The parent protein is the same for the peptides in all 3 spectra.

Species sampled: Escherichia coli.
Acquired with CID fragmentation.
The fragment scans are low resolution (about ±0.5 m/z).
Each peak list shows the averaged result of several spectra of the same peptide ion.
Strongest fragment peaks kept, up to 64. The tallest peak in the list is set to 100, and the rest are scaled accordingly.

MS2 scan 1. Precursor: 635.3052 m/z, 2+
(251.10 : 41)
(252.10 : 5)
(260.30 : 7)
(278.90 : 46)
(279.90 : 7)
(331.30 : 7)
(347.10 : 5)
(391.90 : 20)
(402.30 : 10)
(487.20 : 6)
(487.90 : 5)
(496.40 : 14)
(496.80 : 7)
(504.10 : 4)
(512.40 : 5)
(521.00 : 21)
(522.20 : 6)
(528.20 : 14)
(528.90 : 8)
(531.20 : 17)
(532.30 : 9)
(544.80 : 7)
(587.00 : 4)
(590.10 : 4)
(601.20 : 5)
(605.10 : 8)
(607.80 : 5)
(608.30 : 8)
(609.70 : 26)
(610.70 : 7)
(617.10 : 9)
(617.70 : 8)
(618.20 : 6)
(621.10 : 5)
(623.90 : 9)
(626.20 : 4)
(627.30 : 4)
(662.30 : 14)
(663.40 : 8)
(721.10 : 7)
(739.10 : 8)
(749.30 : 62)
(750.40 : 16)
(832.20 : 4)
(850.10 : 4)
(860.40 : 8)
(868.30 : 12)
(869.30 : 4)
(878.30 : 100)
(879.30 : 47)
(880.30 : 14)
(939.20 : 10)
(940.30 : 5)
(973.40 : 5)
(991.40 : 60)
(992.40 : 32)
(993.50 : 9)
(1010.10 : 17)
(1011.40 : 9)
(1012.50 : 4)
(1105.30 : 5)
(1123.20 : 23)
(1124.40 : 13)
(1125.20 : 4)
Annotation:
ion	m/z
a2	251.10
b2	278.90
y3	331.30
b3	391.90
y4	402.30
y9(2+)	496.40
b4	521.00
y5	531.20
b5-H2O	590.10
b5	608.30
precursor-H2O(2+)	626.20
y6	662.30
y6 13C	663.40
b6-H2O	721.10
b6	739.10
y7	749.30
y7 13C	750.40
b7-H2O	850.10
b7	868.30
b7 13C	869.30
y8	878.30
y8 13C	879.30
b8	939.20
b8 13C	940.30
y9-H2O	973.40
y9	991.40
y9 13C	992.40
b9	1010.10
b10-H2O	1105.30
b10	1123.20
Best hit: DYIESMEAALK
Probability correct: 99%

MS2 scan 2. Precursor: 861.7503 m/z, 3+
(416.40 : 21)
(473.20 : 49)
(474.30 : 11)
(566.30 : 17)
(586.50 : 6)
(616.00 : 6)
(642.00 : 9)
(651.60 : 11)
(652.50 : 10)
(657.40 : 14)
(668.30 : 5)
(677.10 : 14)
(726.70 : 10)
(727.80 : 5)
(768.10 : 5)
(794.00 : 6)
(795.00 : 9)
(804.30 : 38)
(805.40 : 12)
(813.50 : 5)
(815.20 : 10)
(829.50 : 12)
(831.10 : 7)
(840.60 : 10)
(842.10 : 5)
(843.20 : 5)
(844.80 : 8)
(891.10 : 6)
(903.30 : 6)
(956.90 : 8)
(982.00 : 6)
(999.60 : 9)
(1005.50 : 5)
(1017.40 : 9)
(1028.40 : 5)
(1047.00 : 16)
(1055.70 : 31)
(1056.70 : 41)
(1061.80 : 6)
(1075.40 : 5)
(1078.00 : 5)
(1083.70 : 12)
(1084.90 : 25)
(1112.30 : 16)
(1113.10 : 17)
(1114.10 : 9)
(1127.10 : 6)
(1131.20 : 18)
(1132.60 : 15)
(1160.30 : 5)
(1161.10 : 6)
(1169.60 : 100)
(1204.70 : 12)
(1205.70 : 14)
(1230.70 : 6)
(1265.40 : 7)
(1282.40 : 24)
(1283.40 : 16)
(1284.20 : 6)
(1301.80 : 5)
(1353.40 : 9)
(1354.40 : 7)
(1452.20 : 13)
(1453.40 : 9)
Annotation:
ion	m/z
y5	473.20
y5 13C	474.30
y11(2+)	566.30
y12(2+)	616.00
y13(2+)	651.60
y7	657.40
b12-H2O(2+)	668.30
b12(2+)	677.10
b13(2+)	726.70
b6	768.10
y8	804.30
y8 13C	805.40
b15(2+)	840.60
y9	903.30
y19(2+)	982.00
b18(2+)	999.60
y10	1017.40
b19-H2O(2+)	1047.00
b19(2+)	1055.70
y20(2+)	1061.80
b20-H2O(2+)	1075.40
b20(2+)	1084.90
b9	1112.30
b21(2+)	1113.10
b22(2+)	1169.60
y12	1230.70
b11-NH3	1265.40
b11	1282.40
b11 13C	1283.40
b12	1353.40
b12 13C	1354.40
Best hit: AIM(+15.99)EC(+57.02)FTDQGIAVNNVM(+15.99)ALGGIAR
Probability correct: 99%

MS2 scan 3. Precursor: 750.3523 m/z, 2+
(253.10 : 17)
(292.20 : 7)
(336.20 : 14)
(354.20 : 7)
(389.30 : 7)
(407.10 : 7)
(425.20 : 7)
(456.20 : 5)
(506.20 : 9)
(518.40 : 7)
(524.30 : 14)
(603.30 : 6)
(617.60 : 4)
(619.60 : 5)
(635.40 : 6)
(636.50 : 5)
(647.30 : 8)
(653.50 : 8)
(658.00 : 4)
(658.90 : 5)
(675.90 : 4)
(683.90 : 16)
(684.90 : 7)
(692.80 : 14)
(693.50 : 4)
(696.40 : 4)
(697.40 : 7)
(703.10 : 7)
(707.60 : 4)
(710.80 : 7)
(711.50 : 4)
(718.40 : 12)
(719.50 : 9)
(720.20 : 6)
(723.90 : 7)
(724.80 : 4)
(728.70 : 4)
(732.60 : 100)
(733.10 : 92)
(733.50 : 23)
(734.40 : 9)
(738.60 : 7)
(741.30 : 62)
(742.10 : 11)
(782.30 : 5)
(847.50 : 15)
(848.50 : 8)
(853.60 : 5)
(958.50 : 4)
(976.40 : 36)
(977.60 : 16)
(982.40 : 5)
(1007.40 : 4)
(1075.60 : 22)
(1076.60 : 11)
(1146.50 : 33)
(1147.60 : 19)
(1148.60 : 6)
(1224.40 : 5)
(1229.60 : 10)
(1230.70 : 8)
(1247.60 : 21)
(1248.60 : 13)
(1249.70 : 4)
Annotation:
ion	m/z
b2	253.10
b3-H2O	336.20
b3	354.20
y3	389.30
b4-H2O	407.10
b4	425.20
b5-H2O	506.20
y4	518.40
b5	524.30
b6-H2O	635.40
y5	647.30
y12-H2O(2+)	683.90
y12(2+)	692.80
y6	718.40
precursor-H2O(2+)	741.30
b7	782.30
y7	847.50
y7 13C	848.50
y8-H2O	958.50
y8	976.40
y8 13C	977.60
b9	982.40
y9	1075.60
y9 13C	1076.60
y10	1146.50
y10 13C	1147.60
y11-H2O	1229.60
y11-H2O 13C	1230.70
y11	1247.60
y11 13C	1248.60
Best hit: DHTAVEEAEEITR
Probability correct: 99%

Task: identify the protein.
Ribulokinase (araB, P08204).

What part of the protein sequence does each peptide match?
DYIESMEAALK (56-66), DHTAVEEAEEITR (121-133), AIMECFTDQGIAVNNVMALGGIAR (440-463).

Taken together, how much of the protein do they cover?
Coverage 8% (48/566 residues).